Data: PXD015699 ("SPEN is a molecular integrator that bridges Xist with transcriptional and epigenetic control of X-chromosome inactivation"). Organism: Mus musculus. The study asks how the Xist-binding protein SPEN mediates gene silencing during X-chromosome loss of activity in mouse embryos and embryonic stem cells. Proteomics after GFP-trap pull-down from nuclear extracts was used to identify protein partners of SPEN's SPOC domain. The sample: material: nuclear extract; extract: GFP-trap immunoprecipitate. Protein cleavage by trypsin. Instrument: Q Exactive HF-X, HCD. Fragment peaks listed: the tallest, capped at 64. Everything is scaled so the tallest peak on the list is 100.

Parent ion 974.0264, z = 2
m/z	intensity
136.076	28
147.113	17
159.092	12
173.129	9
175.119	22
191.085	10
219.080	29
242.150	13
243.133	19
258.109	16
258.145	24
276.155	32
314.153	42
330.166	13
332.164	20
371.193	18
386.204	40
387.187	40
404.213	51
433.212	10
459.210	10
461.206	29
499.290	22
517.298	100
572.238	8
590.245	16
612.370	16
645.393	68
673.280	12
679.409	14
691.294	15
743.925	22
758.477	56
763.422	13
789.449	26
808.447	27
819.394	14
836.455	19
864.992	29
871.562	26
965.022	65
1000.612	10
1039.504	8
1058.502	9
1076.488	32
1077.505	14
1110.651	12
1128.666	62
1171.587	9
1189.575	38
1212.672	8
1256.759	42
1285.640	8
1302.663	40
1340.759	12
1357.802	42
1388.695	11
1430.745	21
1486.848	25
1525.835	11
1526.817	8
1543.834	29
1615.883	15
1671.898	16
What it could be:
1. MSLEETKEQILKLQEK (0.99)
Molecular formula: C84H147N21O29S
Calculated mass: 1946.0394 Da
Mass error: -0.6 ppm
Matched intensity: 88%
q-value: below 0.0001
From protein: G protein pathway suppressor 2 (Gps2, Q921N8)
Species: Mus musculus
Order not fixed by the main ion series: M1-S2, E8-Q9
Peak labels: 147.113 -> y1, 191.085 -> a2, 219.080 -> b2, 242.150 -> int(QI), 243.133 -> int(LE), 258.109 -> int(EQ), 258.145 -> y2-H2O, 276.155 -> y2, 314.153 -> b3-H2O, 330.166 -> int(SLE), 332.164 -> b3, 371.193 -> int(EQI), 386.204 -> y3-H2O, 387.187 -> y3-NH3, 404.213 -> y3, 433.212 -> a4, 459.210 -> int(SLEE), 461.206 -> b4, 499.290 -> y4-H2O, 517.298 -> y4, 572.238 -> b5-H2O, 590.245 -> b5, 645.393 -> y5, 673.280 -> b6-H2O, 679.409 -> y11^2, 691.294 -> b6, 743.925 -> y12^2, 758.477 -> y6, 763.422 -> b13-H2O^2, 808.447 -> y13^2, 819.394 -> b7, 836.455 -> b14^2, 864.992 -> y14^2, 871.562 -> y7, 965.022 -> precursor-H2O^2, 1076.488 -> b9, 1110.651 -> y9-H2O, 1128.666 -> y9, 1189.575 -> b10, 1256.759 -> y10, 1285.640 -> b11-NH3, 1302.663 -> b11, 1357.802 -> y11, 1430.745 -> b12, 1486.848 -> y12, 1525.835 -> b13-H2O, 1526.817 -> b13-NH3, 1543.834 -> b13, 1615.883 -> y13, 1671.898 -> b14